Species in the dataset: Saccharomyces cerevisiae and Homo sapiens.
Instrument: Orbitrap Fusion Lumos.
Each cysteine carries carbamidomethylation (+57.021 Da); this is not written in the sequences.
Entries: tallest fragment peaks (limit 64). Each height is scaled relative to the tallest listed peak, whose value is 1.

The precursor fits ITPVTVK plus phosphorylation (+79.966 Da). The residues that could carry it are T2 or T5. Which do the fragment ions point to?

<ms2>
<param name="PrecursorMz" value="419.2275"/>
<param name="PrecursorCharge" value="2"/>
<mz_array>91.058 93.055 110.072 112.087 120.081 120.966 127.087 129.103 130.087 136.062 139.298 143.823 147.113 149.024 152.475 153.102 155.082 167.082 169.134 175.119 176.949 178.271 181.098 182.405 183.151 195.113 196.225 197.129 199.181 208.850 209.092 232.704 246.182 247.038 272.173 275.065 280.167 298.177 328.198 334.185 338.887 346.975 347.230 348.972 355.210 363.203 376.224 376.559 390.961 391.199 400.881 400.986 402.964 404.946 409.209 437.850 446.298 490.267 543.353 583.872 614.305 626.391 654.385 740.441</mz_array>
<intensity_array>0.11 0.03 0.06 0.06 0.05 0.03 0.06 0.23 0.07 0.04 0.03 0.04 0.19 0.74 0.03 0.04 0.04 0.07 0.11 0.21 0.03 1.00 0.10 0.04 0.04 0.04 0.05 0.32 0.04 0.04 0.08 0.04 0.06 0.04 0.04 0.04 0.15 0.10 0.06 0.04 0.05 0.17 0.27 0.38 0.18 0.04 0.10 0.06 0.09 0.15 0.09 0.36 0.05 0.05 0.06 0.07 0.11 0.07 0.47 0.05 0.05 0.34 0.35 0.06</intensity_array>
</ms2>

A fit to y(3) at 347.230, y(4) at 446.298 and y(5) at 543.353 is obtained with T2 and not with T5. Result: site T2, IT[Phospho]PVTVK.

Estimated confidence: 99%
Annotation:
129.10,y(1)-H2O
130.09,y(1)-NH3
147.11,y(1)
197.13,b(2)-H3PO4
246.18,y(2)
280.17,int. PVT-H2O
298.18,int. PVT
347.23,y(3)
446.30,y(4)
543.35,y(5)
626.39,y(6)-H3PO4